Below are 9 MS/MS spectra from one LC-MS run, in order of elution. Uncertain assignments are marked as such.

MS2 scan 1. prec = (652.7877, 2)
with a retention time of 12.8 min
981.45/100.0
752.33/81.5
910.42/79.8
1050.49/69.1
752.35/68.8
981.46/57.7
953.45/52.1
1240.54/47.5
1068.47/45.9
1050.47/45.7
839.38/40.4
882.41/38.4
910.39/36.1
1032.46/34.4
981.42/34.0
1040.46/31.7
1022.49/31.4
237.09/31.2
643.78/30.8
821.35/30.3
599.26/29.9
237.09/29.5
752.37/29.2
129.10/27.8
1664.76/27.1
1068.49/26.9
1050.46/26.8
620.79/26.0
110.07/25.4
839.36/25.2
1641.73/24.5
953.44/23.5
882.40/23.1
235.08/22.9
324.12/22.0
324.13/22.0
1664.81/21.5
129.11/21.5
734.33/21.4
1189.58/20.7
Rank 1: ERFFGDSAASM[+15.9949]A (prob. 90%)
Error: +8.1 ppm; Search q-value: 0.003
Assigned peaks: y2+ (237.09); y3+ (324.12); b11-H2O++ (599.26); precursor-H2O++ (643.78); b6-H2O+ (734.33); b6+ (752.33); b7-H2O+ (821.35); b7+ (839.36); a8+ (882.41); b8+ (910.42); a9+ (953.45); b9+ (981.45); b10-H2O+ (1050.46); b10+ (1068.47)

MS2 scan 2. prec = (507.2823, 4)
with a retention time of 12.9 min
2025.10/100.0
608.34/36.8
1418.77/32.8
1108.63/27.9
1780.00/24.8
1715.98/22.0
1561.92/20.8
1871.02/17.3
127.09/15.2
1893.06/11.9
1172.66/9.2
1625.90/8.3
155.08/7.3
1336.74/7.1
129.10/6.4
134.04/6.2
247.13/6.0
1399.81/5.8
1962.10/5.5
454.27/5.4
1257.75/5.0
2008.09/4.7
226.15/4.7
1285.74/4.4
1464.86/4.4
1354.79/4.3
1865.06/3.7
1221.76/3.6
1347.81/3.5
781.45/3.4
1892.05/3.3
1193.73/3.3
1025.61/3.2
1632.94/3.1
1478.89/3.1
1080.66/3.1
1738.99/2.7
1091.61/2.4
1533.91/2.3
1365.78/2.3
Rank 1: GPPKLDIRKEEKQIM[+15.9949]ID (prob. 90%)
Error: +3.6 ppm; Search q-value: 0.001
Assigned peaks: a2+ (127.09); y1+ (134.04); b2+ (155.08); y2+ (247.13); internal PKLD (454.27); b6+ (608.34); y11+ (1418.77); b14+ (1632.94); b15-CH4SO+ (1715.98); b15+ (1780.00); a16+ (1865.06); b16+ (1893.06)

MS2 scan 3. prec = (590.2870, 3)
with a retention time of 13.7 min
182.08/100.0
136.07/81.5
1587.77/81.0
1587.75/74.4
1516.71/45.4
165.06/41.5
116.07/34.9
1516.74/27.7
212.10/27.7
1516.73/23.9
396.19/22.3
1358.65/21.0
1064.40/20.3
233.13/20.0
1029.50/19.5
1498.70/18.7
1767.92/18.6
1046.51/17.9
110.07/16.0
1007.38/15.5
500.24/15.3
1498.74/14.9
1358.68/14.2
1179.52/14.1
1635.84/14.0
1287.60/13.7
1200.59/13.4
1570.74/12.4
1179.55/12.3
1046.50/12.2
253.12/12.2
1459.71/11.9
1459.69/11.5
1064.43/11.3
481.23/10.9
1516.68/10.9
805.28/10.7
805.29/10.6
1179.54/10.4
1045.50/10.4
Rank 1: HENKFYINPGSATGAY (prob. 90%)
Error: +9.9 ppm; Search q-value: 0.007
Assigned peaks: Imm-H (110.07); Imm-Y (136.07); y1+ (182.08); internal NP (212.10); y2+ (253.12); b8-NH3+ (1029.50); b8+ (1046.50); b10+ (1200.59); b11+ (1287.60); b12+ (1358.65); b13+ (1459.69); b14-H2O+ (1498.70); b14+ (1516.71); b15-NH3+ (1570.74); b15+ (1587.75)

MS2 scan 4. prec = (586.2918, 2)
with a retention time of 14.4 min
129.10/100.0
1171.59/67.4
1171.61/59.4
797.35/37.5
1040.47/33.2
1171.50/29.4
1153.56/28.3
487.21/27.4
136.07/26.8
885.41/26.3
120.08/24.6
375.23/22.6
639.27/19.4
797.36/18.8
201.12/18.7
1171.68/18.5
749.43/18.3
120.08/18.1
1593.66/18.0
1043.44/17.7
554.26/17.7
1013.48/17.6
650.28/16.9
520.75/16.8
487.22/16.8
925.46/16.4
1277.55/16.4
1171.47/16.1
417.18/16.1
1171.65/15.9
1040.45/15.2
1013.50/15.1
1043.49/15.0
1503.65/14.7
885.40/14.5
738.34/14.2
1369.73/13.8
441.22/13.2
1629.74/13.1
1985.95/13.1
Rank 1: KNEDYFKDL (prob. 95%)
Error: +11.4 ppm; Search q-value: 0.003
Assigned peaks: Imm-F (120.08); y3+ (375.23); b4+ (487.21); b8++ (520.75); internal DYFK (554.26); b5+ (650.28); b6+ (797.35); b7+ (925.46); b8+ (1040.47); y8+ (1043.44)

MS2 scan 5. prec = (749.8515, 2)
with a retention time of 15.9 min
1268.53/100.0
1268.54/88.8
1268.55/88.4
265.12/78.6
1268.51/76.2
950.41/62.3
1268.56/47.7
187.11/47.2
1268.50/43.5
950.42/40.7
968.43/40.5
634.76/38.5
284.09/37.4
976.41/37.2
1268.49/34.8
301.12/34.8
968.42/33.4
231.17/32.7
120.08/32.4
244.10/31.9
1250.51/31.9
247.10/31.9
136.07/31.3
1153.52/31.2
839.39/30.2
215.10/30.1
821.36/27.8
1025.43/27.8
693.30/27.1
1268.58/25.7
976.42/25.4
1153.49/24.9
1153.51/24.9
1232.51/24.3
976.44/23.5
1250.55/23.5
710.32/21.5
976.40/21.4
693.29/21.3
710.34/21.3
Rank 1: EYFRDQEGQDVL (prob. 90%)
Error: +9.9 ppm; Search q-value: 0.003
Assigned peaks: Imm-F (120.08); Imm-Y (136.07); y2+ (231.17); a2+ (265.12); internal GQD (301.12); b10++ (634.76); b5-H2O+ (693.30); b6-H2O+ (821.36); b6+ (839.39); b7-H2O+ (950.41); b7+ (968.42); b8+ (1025.43); b9+ (1153.49); b10-H2O+ (1250.51); b10+ (1268.51)

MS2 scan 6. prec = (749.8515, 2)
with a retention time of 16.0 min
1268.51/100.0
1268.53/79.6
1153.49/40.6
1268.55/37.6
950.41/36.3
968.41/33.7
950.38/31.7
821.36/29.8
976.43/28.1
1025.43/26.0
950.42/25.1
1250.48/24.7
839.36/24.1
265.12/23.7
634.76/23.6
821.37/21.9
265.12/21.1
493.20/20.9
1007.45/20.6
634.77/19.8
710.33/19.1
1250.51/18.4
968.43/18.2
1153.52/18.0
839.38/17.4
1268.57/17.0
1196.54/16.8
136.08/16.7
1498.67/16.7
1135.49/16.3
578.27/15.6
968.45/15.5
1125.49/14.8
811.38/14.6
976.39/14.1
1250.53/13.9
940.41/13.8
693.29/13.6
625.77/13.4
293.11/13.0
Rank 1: EYFRDQEGQDVL (prob. 98%)
Error: +9.9 ppm; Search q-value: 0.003
Assigned peaks: Imm-Y (136.08); a2+ (265.12); b2+ (293.11); b4-H2O+ (578.27); b10-H2O++ (625.77); b10++ (634.77); b5-H2O+ (693.29); a6+ (811.38); b6-H2O+ (821.36); b6+ (839.36); a7+ (940.41); b7-H2O+ (950.41); b7+ (968.41); b8-H2O+ (1007.45); b8+ (1025.43); a9+ (1125.49); b9-H2O+ (1135.49); b9+ (1153.49); b10-H2O+ (1250.51); b10+ (1268.51); precursor+ (1498.67)

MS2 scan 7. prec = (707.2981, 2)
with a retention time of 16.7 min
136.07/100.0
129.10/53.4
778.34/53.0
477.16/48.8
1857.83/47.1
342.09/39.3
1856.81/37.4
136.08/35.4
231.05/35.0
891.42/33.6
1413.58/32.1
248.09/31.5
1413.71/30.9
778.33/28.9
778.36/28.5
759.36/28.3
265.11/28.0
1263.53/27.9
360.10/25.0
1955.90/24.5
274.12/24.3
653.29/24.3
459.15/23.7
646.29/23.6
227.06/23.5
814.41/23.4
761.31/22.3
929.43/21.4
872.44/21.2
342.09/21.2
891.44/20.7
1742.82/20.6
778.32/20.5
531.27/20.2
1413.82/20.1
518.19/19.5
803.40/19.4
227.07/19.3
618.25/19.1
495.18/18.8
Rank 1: EDDYIKSWEDN (prob. 90%)
Error: +6.0 ppm; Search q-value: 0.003
Assigned peaks: Imm-Y (136.07); b2-H2O+ (227.07); y2-NH3+ (231.05); y2+ (248.09); b3-H2O+ (342.09); b3+ (360.10); internal SWED (518.19); b5-H2O+ (618.25); y6-NH3+ (761.31); y6+ (778.33); y7+ (891.42); b10-H2O+ (1263.53); precursor+ (1413.58)

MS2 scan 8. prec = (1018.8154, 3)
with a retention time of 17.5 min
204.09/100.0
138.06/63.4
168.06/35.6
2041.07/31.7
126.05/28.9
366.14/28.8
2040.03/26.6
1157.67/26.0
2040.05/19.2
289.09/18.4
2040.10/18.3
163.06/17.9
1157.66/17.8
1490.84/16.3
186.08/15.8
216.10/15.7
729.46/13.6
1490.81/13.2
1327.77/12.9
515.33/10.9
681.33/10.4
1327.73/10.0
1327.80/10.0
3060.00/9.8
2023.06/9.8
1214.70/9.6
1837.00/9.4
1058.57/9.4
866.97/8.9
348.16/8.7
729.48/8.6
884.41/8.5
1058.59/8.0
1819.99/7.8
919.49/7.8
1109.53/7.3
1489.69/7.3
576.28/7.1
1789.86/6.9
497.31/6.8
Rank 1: not identified

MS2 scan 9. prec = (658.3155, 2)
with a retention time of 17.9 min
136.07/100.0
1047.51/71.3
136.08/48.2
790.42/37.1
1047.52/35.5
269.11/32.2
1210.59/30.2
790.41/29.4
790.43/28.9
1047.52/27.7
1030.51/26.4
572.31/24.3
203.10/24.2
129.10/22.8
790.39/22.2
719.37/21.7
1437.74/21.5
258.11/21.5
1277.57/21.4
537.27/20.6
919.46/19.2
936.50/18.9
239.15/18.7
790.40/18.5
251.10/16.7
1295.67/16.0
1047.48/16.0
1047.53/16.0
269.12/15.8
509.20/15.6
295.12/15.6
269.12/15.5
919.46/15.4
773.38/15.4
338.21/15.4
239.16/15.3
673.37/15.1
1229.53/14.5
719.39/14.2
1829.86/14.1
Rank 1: KNLTDFAEQYS (prob. 95%)
Error: +5.5 ppm; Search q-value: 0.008
Assigned peaks: Imm-Y (136.07); y2-H2O+ (251.10); internal EQ (258.11); y2+ (269.11); b3-H2O+ (338.21); y4-NH3+ (509.20); b5+ (572.31); b6+ (719.37); b7-NH3+ (773.38); b7+ (790.41); b8+ (919.46); b9-NH3+ (1030.51); b9+ (1047.51); b10+ (1210.59)

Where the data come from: The sample is from Homo sapiens. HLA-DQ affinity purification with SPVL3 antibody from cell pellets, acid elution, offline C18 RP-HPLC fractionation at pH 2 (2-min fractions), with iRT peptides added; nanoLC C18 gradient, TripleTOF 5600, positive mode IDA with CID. Experimental condition: run type: fraction series; strain: IHW09061; material: HLA-homozygous B lymphoblastoid cells; medium: RPMI with 15% fetal bovine serum and sodium pyruvate; extract: HLA-DQ-bound peptides (SPVL3 antibody affinity eluate); fraction: RP-HPLC fraction 20. The peptides went into the measurement without being digested by a protease. The experiment used TripleTOF 5600 as its mass spectrometer.